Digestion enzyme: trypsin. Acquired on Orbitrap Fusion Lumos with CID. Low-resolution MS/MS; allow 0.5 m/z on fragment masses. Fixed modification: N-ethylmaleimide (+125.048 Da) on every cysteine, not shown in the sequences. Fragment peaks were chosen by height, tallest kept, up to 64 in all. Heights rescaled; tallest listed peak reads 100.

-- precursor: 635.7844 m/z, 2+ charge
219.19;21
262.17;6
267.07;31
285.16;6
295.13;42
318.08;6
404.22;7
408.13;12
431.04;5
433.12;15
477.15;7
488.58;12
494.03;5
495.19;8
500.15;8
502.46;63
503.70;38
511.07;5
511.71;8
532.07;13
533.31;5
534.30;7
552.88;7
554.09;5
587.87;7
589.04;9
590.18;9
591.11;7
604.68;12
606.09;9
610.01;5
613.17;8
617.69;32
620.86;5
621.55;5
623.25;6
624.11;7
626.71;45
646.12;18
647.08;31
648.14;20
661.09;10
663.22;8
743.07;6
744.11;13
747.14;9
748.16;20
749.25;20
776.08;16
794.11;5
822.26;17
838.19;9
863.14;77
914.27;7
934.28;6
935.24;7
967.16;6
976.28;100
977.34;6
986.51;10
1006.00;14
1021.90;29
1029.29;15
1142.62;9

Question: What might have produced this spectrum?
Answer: YMISDEVEER
Confidence: very high, 99%
Also possible: none

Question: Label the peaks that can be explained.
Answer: 267.07 (a2), 295.13 (b2), 408.13 (b3), 433.12 (y3), 477.15 (b4-H2O), 488.58 (y8^2), 495.19 (b4), 532.07 (y4), 610.01 (b5), 626.71 (precursor-H2O^2), 661.09 (y5), 776.08 (y6), 838.19 (b7), 863.14 (y7), 967.16 (b8), 976.28 (y8), 977.34 (y8 isotope)

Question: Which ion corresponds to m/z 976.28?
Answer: The signal at m/z 976.28 corresponds to y8, namely the last 8 residues (ISDEVEER), charge 1+.

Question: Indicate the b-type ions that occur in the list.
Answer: b2, b3, b4, b5, b7 and b8.